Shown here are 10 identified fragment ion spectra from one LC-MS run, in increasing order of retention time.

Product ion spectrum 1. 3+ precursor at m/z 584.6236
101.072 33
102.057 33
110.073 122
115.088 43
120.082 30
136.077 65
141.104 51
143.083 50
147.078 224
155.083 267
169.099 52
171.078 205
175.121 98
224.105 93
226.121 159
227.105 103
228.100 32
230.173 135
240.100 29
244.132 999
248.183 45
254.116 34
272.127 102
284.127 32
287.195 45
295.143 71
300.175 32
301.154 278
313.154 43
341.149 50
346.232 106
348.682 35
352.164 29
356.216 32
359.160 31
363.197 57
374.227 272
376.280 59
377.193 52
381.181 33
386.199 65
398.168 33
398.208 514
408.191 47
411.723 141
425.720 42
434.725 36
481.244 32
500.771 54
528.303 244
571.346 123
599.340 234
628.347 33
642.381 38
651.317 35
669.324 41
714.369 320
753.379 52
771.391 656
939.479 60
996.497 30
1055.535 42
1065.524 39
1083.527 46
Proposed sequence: (ac)-QTGAVQEQPEPWSPR
Probability correct: 0.90
Alternative assignments: none close
Molecular formula: C76H114N22O26 | Calculated mass: 1750.8275 Da | Cleavages seen: 6 of 14 | Protein match: Gametogenetin (Ggn, G5E8M4) | Location: 2-16 | Stretches of unproven order: G3-E7, E10-P14
Matched peaks: 175.121 is y1, 771.391 is y6, 386.199 is y6^2, 434.725 is y7^2, 996.497 is y8, 171.078 is b1, 272.127 is b2, 753.379 is y6-H2O, 377.193 is y6-H2O^2, 425.720 is y7-H2O^2, 254.116 is b2-H2O, 481.244 is b5-H2O, 143.083 is a1, 244.132 is a2, 301.154 is a3, 101.072 is imm(Q), 102.057 is imm(E)

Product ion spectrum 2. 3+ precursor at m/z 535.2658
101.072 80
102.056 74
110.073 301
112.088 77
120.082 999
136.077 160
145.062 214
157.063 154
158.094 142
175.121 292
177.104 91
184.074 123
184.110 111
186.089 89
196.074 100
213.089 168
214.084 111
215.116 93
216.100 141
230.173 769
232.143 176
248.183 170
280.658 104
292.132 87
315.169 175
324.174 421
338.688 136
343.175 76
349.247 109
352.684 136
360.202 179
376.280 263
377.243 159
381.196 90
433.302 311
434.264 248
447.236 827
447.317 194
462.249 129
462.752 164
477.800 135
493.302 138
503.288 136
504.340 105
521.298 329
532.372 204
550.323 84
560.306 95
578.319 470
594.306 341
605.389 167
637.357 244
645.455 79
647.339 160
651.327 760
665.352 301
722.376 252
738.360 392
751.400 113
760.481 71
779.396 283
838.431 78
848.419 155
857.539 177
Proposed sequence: (tmt)-FGSGSGGSSGFSQGR
Probability correct: 0.99
Alternative assignments: none close
Molecular formula: C64[13C]4H103N20[15N]O24 | Calculated mass: 1602.7589 Da | Cleavages seen: 14 of 14 | Protein match: Hornerin (Hrnr, Q8VHD8) | Stretches of unproven order: none
Matched peaks: 175.121 is y1, 232.143 is y2, 360.202 is y3, 447.236 is y4, 594.306 is y5, 651.327 is y6, 738.360 is y7, 377.243 is b1, 434.264 is b2, 521.298 is b3, 578.319 is b4, 665.352 is b5, 722.376 is b6, 779.396 is b7, 158.094 is y1-NH3, 215.116 is y2-NH3, 343.175 is y3-NH3, 503.288 is b3-H2O, 560.306 is b4-H2O, 647.339 is b5-H2O, 848.419 is b8-H2O, 349.247 is a1, 493.302 is a3, 550.323 is a4, 637.357 is a5, 751.400 is a7, 145.062 is GS internal, 186.089 is QG internal, 216.100 is SQ internal, 292.132 is SGF internal, 101.072 is imm(Q), 112.088 is imm(R-NH3), 120.082 is imm(F), 230.173 is tag ion

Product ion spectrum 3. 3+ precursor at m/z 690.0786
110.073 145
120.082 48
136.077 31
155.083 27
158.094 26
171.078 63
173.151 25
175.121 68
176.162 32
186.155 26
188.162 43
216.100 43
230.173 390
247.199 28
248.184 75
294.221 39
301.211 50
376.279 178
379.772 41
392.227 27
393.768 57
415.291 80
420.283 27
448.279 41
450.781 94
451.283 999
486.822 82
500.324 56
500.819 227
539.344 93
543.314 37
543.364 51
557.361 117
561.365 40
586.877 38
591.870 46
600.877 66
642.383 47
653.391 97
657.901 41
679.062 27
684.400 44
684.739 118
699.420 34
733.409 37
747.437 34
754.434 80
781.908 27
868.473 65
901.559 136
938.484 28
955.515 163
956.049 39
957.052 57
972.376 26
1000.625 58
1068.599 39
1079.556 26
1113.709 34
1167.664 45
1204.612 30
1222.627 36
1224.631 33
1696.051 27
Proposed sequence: (tmt)-K(tmt)AQDVISNTNYK(tmt)
Probability correct: 0.99
Alternative assignments: none close
Molecular formula: C83[13C]12H157N20[15N]3O27 | Calculated mass: 2067.1933 Da | Cleavages seen: 10 of 11 | Protein match: Nebulin (Neb, A0A571BF58) | Location: 1146-1157 | Stretches of unproven order: A2-Q3
Matched peaks: 376.279 is y1, 539.344 is y2, 653.391 is y3, 754.434 is y4, 868.473 is y5, 955.515 is y6, 1068.599 is y7, 1167.664 is y8, 294.221 is b1^2, 393.768 is b3^2, 901.559 is b4, 451.283 is b4^2, 1000.625 is b5, 500.819 is b5^2, 1113.709 is b6, 557.361 is b6^2, 600.877 is b7^2, 657.901 is b8^2, 938.484 is y6-NH3, 591.870 is b7-H2O^2, 699.420 is b9-H2O^2, 684.400 is precursor-NH3^3, 216.100 is NT internal, 136.077 is imm(Y), 230.173 is tag ion

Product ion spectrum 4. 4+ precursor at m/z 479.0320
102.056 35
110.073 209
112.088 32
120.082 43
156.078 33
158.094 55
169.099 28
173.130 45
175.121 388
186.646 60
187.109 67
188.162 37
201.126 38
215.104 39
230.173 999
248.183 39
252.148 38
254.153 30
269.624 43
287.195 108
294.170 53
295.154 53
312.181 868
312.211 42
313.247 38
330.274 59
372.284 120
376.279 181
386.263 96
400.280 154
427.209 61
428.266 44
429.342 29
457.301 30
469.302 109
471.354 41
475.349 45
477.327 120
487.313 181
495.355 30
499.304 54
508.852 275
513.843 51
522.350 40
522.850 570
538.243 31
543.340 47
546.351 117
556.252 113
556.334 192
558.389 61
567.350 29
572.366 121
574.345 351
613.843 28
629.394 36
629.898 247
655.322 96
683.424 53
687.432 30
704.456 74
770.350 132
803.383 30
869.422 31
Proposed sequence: (tmt)-GISSLK(tmt)VDVEDHR
Probability correct: 0.99
Alternative assignments: none close
Molecular formula: C77[13C]8H143N21[15N]2O26 | Calculated mass: 1912.0784 Da | Cleavages seen: 12 of 12 | Stretches of unproven order: none
Matched peaks: 175.121 is y1, 312.181 is y2, 427.209 is y3, 556.252 is y4, 655.322 is y5, 770.350 is y6, 869.422 is y7, 613.843 is y8^2, 287.195 is b1, 400.280 is b2, 487.313 is b3, 574.345 is b4, 687.432 is b5, 522.850 is b6^2, 629.898 is b8^2, 158.094 is y1-NH3, 294.170 is y2-H2O, 295.154 is y2-NH3, 538.243 is y4-H2O, 269.624 is y4-H2O^2, 469.302 is b3-H2O, 556.334 is b4-H2O, 513.843 is b6-H2O^2, 372.284 is a2, 546.351 is a4, 173.130 is IS-CO internal, 187.109 is VD-CO internal, 201.126 is IS internal, 215.104 is VD internal, 471.354 is LK(tmt) internal, 558.389 is SLK(tmt) internal, 572.366 is K(tmt)VD internal, 102.056 is imm(E), 110.073 is imm(H), 112.088 is imm(R-NH3), 230.173 is tag ion

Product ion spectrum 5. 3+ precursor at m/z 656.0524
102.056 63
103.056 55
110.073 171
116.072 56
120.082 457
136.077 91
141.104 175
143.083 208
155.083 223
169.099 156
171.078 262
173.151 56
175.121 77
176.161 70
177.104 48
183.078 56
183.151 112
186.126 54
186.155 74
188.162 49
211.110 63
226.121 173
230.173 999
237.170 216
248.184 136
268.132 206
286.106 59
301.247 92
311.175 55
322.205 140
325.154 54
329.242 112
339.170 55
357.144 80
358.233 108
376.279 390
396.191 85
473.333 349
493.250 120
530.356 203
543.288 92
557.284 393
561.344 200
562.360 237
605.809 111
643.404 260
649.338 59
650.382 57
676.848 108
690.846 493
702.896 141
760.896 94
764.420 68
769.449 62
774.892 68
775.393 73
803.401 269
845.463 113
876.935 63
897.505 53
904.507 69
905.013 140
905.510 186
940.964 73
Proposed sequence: (tmt)-VSSINDK(tmt)SDWK(tmt)
Probability correct: 0.90
Alternative assignments: none close
Molecular formula: C79[13C]12H147N18[15N]3O26 | Calculated mass: 1965.1140 Da | Cleavages seen: 5 of 10 | Protein match: Unconventional myosin-Ic (Myo1c, Q9WTI7) | Location: 275-285 | Stretches of unproven order: S2-D6, S8-D9
Matched peaks: 376.279 is y1, 562.360 is y2, 764.420 is y4, 561.344 is y5^2, 329.242 is b1, 845.463 is b6, 702.896 is b9^2, 301.247 is a1, 650.382 is precursor-NH3^3, 230.173 is tag ion

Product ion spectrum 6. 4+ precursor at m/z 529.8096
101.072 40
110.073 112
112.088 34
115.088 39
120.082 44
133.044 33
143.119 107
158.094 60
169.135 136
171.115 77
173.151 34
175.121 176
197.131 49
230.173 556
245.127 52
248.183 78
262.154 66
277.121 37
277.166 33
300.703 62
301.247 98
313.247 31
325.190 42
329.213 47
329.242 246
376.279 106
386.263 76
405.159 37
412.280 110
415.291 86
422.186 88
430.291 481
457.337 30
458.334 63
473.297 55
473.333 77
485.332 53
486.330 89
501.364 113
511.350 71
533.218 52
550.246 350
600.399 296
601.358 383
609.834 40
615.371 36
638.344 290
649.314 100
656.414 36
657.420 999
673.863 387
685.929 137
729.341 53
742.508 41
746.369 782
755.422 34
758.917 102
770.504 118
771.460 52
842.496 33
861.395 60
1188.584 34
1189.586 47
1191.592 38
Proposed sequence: (tmt)-VTVAGLAGK(tmt)DPVQC(cam)SR
Probability correct: 0.99
Alternative assignments: none close
Molecular formula: C85[13C]8H160N24[15N]2O27S | Calculated mass: 2115.1876 Da | Cleavages seen: 14 of 15 | Protein match: Parkinson disease protein 7 homolog (Park7, Q99LX0) | Location: 33-48 | Stretches of unproven order: V3-A4
Matched peaks: 175.121 is y1, 262.154 is y2, 422.186 is y3, 550.246 is y4, 649.314 is y5, 746.369 is y6, 861.395 is y7, 609.834 is y8^2, 638.344 is y9^2, 673.863 is y10^2, 758.917 is y12^2, 329.242 is b1, 430.291 is b2, 600.399 is b4, 657.420 is b5, 770.504 is b6, 685.929 is b10^2, 158.094 is y1-NH3, 245.127 is y2-NH3, 405.159 is y3-NH3, 533.218 is y4-NH3, 729.341 is y6-NH3, 412.280 is b2-H2O, 511.350 is b3-H2O, 301.247 is a1, 501.364 is a3, 742.508 is a6, 143.119 is VA-CO internal, 169.135 is PV-CO internal, 171.115 is VA internal, 197.131 is PV internal, 325.190 is PVQ internal, 415.291 is GK(tmt) internal, 473.297 is K(tmt)D internal, 486.330 is AGK(tmt) internal, 601.358 is AGK(tmt)D internal, 101.072 is imm(Q), 112.088 is imm(R-NH3), 133.044 is imm(C(cam)), 230.173 is tag ion

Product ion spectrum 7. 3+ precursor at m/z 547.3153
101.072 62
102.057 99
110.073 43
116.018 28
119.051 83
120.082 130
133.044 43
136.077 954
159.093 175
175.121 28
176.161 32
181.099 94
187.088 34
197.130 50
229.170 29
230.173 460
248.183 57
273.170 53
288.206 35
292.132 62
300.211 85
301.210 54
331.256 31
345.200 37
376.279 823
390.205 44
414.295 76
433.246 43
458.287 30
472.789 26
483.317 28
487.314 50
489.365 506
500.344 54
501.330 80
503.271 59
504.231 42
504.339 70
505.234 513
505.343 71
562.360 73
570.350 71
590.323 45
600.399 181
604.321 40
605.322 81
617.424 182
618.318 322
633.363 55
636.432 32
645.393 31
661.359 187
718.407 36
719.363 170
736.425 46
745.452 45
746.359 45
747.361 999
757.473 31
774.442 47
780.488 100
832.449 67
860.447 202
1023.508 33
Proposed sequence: (tmt)-C(cam)DLEIYQLK(tmt)
Probability correct: 0.99
Alternative assignments: none close
Molecular formula: C68[13C]8H124N14[15N]2O21S | Calculated mass: 1638.9057 Da | Cleavages seen: 8 of 8 | Protein match: Periplakin (Ppl, Q9R269) | Location: 1263-1271 | Stretches of unproven order: none
Matched peaks: 376.279 is y1, 489.365 is y2, 617.424 is y3, 780.488 is y4, 390.205 is b1, 505.234 is b2, 618.318 is b3, 747.361 is b4, 860.447 is b5, 1023.508 is b6, 600.399 is y3-NH3, 590.323 is a3, 719.363 is a4, 832.449 is a5, 292.132 is YQ internal, 101.072 is imm(Q), 102.057 is imm(E), 133.044 is imm(C(cam)), 136.077 is imm(Y), 230.173 is tag ion

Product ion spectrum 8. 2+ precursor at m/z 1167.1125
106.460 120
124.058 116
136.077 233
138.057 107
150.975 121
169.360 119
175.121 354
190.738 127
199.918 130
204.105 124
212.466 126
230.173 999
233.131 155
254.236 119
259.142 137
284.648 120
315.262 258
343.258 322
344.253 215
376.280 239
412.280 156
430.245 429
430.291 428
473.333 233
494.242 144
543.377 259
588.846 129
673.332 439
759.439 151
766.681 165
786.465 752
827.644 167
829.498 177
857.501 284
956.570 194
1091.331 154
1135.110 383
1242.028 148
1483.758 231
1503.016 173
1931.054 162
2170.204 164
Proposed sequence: (tmt)-LSLQDAVNQGLIDQDM(ox)ATR
Probability correct: 0.90
Alternative assignments: none close
Molecular formula: C94[13C]4H166N27[15N]O35S | Calculated mass: 2332.1896 Da | Cleavages seen: 8 of 18 | Protein match: Desmoplakin (Dsp, E9Q557) | Location: 2681-2699 | Stretches of unproven order: Q4-D5, N8-D15, M16-T18
Matched peaks: 175.121 is y1, 494.242 is y4, 343.258 is b1, 430.291 is b2, 543.377 is b3, 786.465 is b5, 857.501 is b6, 956.570 is b7, 259.142 is y2-NH3, 430.245 is y4-CH4SO, 673.332 is y6-CH4SO, 1483.758 is y14-CH4SO, 412.280 is b2-H2O, 315.262 is a1, 1135.110 is precursor-CH4SO^2, 230.173 is tag ion

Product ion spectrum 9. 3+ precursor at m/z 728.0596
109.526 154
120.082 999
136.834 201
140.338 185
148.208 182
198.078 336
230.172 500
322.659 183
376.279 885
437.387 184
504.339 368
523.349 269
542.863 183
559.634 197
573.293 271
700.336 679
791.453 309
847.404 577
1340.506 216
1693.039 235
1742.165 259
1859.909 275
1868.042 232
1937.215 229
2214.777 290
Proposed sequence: (tmt)-C(cam)YFFLNAFVDTAQK(tmt)
Probability correct: 0.90
Alternative assignments: none close
Molecular formula: C97[13C]8H154N20[15N]2O26S | Calculated mass: 2181.1334 Da | Cleavages seen: 5 of 13 | Protein match: Bleomycin hydrolase (Blmh, Q8R016) | Location: 111-124 | Stretches of unproven order: C1-F3, L5-V9, D10-A12
Matched peaks: 376.279 is y1, 504.339 is y2, 791.453 is y5, 700.336 is b3, 847.404 is b4, 120.082 is imm(F), 230.172 is tag ion

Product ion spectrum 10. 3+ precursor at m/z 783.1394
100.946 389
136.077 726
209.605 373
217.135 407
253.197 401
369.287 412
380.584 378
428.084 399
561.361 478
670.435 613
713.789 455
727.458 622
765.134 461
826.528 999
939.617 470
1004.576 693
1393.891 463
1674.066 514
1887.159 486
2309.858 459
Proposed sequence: (tmt)-VLIDGVLQYLPFQAAGGK(tmt)
Probability correct: 0.90
Alternative assignments: none close
Molecular formula: C105[13C]8H181N23[15N]2O28 | Calculated mass: 2346.3717 Da | Cleavages seen: 6 of 17 | Protein match: Mucin-2 (Fcgbp, E9Q9C6) | Location: 526-543 | Stretches of unproven order: V1-D4, Q8-L10, P11-A14, A15-K18
Matched peaks: 561.361 is y4, 1004.576 is y8, 670.435 is b4, 727.458 is b5, 826.528 is b6, 939.617 is b7, 136.077 is imm(Y)

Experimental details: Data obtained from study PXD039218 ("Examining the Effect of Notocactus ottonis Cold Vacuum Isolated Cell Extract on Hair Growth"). Sample conditions: organism: Mus musculus; material: skin; treatment: vehicle (propylene glycol, ethanol, water); time: 1 week; fraction: 4. Digestion of the proteins employed trypsin. Setup: Q Exactive, HCD.